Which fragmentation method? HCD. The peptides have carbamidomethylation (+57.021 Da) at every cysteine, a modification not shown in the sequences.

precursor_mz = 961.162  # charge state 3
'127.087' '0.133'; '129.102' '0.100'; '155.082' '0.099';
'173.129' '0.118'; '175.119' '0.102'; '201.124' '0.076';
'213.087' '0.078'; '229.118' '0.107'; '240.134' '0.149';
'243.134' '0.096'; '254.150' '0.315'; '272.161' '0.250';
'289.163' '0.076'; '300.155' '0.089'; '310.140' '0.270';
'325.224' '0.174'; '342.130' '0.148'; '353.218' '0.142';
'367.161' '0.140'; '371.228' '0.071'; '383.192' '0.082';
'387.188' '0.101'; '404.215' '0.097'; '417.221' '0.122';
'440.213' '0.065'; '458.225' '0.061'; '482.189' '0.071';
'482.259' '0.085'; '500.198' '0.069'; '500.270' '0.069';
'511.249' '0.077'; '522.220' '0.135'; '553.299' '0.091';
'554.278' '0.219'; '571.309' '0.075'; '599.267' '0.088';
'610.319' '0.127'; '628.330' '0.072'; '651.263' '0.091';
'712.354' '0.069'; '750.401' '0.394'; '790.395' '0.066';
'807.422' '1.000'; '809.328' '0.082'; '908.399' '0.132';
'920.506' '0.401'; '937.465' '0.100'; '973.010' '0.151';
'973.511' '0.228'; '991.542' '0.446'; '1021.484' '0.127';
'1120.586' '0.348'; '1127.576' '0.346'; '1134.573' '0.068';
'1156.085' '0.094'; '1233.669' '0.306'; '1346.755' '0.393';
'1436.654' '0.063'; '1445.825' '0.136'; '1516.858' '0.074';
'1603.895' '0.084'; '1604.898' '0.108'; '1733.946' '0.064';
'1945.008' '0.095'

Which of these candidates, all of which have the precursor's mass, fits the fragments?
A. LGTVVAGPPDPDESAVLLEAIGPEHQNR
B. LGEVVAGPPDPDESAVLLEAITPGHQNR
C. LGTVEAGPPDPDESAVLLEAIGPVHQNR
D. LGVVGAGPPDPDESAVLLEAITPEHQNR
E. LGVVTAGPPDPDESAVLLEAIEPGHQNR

Option C, LGTVEAGPPDPDESAVLLEAIGPVHQNR. The b and y ion matches total 6 for A, 5 for B, 26 for C, 4 for D and 4 for E.

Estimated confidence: 0.99
What each peak is:
ion	m/z
y1+ +R	175.119
y2+ +N	289.163
y3+ +Q	417.221
y4+ +H	554.278
y6+ +PV	750.401
y7+ +G	807.422
y7++	404.215
y8+ +I	920.506
y9+ +A	991.542
y10+ +E	1120.586
y11+ +L	1233.669
y12+ +L	1346.755
y13+ +V	1445.825
y14+ +A	1516.858
y15+ +S	1603.895
y18+ +PDE	1945.008
y18++	973.010
y21++ +PPD	1127.576
y22++ +G	1156.085
b3+ +LGT	272.161
b4+ +V	371.228
b5+ +E	500.270
b6+ +A	571.309
b7+ +G	628.330
b10+ +PPD	937.465
b15+	1436.654
y7-NH3+	790.395
b3-H2O+	254.150
b4-H2O+	353.218
b5-H2O+	482.259
b6-H2O+	553.299
b7-H2O+	610.319
internal-GP-CO	127.087
internal-GP	155.082
internal-TV-CO	173.129
internal-TV	201.124
internal-PD	213.087
internal-VE	229.118
internal-LE	243.134
internal-VEA	300.155
internal-PPD	310.140
internal-PDE	342.130
internal-GPPD	367.161
internal-GTVE	387.188
internal-PDESA	500.198
internal-PPDPD	522.220
internal-PDESAV	599.267
internal-PPDPDE	651.263
y18++ M+1	973.511
y15+ M+1	1604.898